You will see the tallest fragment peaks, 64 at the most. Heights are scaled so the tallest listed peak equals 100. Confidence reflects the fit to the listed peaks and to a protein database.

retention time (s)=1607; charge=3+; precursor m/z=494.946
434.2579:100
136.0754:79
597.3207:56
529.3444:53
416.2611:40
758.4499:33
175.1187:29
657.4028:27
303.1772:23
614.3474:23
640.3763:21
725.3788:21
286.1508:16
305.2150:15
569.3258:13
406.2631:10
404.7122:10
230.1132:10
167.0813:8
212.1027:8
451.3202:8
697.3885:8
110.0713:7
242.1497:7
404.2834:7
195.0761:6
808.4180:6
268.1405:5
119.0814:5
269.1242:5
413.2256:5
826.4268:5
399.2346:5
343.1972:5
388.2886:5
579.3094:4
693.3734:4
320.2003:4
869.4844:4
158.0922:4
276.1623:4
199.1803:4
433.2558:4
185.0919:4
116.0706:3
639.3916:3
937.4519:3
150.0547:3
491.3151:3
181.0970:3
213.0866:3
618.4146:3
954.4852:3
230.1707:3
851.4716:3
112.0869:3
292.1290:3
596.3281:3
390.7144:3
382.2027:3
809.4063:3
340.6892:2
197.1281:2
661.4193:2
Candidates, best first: {"[TMTpro]-EYQTQLIQR": 0.99}
Chemical formula: C59[13C]7H108N16[15N]2O20; Calculated mass: 1481.8163 Da; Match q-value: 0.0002; From protein: Cytoplasmic dynein 1 heavy chain 1 (DYNC1H1, Q14204); Measured neutral mass: 1481.816 Da; Order not fixed by the main ion series: none
What each peak is:
imm(R-NH3) 112.0869
imm(Y) 136.0754
y1-NH3 158.0922
y1 175.1187
int. QT-H2O 212.1027
int. QT 230.1132
int. QL 242.1497
y2-NH3 286.1508
int. YQ 292.1290
y2 303.1772
whole tag 305.2150
int. TQL 343.1972
y3-NH3 399.2346
a1 406.2631
y3 416.2611
b1 434.2579
y4 529.3444
a2 569.3258
b2-H2O 579.3094
b2 597.3207
y5-NH3 640.3763
y5 657.4028
a3 697.3885
b3 725.3788
y6 758.4499
b4-H2O 808.4180
b4-NH3 809.4063
b4 826.4268
y7-NH3 869.4844
b5-NH3 937.4519
b5 954.4852

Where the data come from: Source species: Homo sapiens. Experimental condition: material: cells. Proteins were proteolysed with trypsin. The experiment used HCD for fragmentation.